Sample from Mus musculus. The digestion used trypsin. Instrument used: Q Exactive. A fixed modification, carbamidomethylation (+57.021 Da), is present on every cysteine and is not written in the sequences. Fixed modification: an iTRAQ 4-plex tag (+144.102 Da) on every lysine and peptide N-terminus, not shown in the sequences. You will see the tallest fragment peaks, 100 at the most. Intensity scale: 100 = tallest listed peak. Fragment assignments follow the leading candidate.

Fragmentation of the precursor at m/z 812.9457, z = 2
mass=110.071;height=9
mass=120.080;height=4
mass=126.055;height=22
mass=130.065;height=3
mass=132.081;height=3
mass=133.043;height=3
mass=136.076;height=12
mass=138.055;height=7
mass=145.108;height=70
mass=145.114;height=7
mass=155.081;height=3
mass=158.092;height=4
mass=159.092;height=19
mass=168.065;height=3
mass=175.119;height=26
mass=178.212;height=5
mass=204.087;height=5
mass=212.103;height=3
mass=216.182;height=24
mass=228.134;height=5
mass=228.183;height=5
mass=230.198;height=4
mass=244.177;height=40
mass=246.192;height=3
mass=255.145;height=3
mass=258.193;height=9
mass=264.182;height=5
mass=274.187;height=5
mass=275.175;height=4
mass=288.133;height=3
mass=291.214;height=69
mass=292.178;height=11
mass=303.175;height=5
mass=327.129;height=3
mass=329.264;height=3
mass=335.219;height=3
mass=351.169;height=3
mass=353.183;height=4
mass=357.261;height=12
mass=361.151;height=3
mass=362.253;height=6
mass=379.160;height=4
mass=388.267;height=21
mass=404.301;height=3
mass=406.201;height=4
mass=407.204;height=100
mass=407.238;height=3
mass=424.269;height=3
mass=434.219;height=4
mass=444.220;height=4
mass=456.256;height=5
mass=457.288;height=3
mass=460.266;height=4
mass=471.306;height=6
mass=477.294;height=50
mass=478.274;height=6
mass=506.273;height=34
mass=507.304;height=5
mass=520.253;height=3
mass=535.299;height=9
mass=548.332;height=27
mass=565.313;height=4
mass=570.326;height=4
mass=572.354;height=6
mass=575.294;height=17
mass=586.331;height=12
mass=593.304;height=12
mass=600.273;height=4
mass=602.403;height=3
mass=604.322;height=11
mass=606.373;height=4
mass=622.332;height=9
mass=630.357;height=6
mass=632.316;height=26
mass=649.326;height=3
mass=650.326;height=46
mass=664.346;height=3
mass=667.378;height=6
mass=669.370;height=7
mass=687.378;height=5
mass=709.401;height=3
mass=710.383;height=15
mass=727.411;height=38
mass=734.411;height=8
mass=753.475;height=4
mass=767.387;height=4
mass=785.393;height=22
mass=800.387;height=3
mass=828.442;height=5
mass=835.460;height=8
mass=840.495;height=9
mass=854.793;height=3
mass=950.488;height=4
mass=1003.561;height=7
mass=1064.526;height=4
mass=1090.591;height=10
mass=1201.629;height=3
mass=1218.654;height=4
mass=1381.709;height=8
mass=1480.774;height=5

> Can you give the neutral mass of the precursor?
1623.877 Da, which is the difference m/z − 1.00728 multiplied by 2.

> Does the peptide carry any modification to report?
No, none.

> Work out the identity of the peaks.
m/z 175.119: y1
m/z 630.357: y6
m/z 727.411: y7
m/z 840.495: y8
m/z 1003.561: y9
m/z 1090.591: y10
m/z 1218.654: y11
m/z 1381.709: y12
m/z 244.177: b1
m/z 407.238: b2
m/z 535.299: b3
m/z 622.332: b4
m/z 785.393: b5
m/z 158.092: y1-NH3
m/z 709.401: y7-H2O
m/z 710.383: y7-NH3
m/z 1201.629: y11-NH3
m/z 604.322: b4-H2O
m/z 767.387: b5-H2O
m/z 216.182: a1
m/z 507.304: a3
m/z 353.183: int. PPGT
m/z 361.151: int. YQS-H2O
m/z 379.160: int. YQS
m/z 136.076: Y immonium
m/z 145.108: whole tag

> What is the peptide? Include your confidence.
VYQSYLPPGTSLR
Match probability: 99%
Not ruled out: -